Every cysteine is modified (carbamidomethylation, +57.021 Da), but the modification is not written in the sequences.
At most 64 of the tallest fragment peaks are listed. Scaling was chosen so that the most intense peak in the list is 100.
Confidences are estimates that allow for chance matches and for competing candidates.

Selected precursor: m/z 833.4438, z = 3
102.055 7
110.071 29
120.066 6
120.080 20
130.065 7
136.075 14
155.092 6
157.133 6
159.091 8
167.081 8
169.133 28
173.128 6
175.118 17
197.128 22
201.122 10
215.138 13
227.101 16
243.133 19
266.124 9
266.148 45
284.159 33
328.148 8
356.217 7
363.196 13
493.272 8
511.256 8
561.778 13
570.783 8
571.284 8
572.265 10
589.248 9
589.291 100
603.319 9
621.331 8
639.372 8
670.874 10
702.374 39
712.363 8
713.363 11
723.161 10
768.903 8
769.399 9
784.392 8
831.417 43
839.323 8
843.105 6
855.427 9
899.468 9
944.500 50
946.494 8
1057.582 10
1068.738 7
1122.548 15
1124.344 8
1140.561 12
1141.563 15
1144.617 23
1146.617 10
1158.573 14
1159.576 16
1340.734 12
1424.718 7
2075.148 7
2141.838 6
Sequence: ELIHQYATTTPVSILEIPETSR, probability 0.99
Chemical formula: C111H180N28O37 | Theoretical neutral mass: 2497.3064 Da | Precursor error: +1.3 ppm | Backbone bonds with an ion: 15 of 21 | Protein: Uncharacterized protein (Bma-gei-15, A0A7I4KIW4) | Residues: 539-560 | Protein's organism: Brugia malayi | Measured neutral mass: 2497.310 Da | Order taken from the database: E1-L2, P11-V12, P18-E19, T20-S21
Labelled peaks: 102.055 -> a1; 110.071 -> imm. H; 136.075 -> imm. Y; 169.133 -> int(PV-CO); 173.128 -> int(SI-CO); 175.118 -> y1; 197.128 -> int(PV); 201.122 -> int(SI); 215.138 -> a2; 227.101 -> int(PE); 243.133 -> b2; 266.124 -> int(HQ); 266.148 -> int(PVS-H2O); 284.159 -> int(PVS); 328.148 -> int(PET); 356.217 -> b3; 363.196 -> y3; 493.272 -> b4; 570.783 -> b10-H2O^2+; 571.284 -> y5-H2O; 572.265 -> y5-NH3; 589.291 -> y5; 603.319 -> b5-H2O; 621.331 -> b5; 639.372 -> int(PVSILE); 670.874 -> y12^2+; 702.374 -> y6; 712.363 -> b13-H2O^2+; 768.903 -> b14-H2O^2+; 769.399 -> b14-NH3^2+; 784.392 -> b6; 831.417 -> y7; 855.427 -> b7; 944.500 -> y8; 1057.582 -> y9; 1140.561 -> b10-H2O; 1141.563 -> b10-H2O isotope; 1144.617 -> y10; 1158.573 -> b10; 1159.576 -> b10 isotope; 1340.734 -> y12

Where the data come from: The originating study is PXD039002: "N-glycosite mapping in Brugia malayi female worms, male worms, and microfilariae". Sample: Brugia malayi. Proteins were subjected to digestion with trypsin. Which instrument? Q Exactive.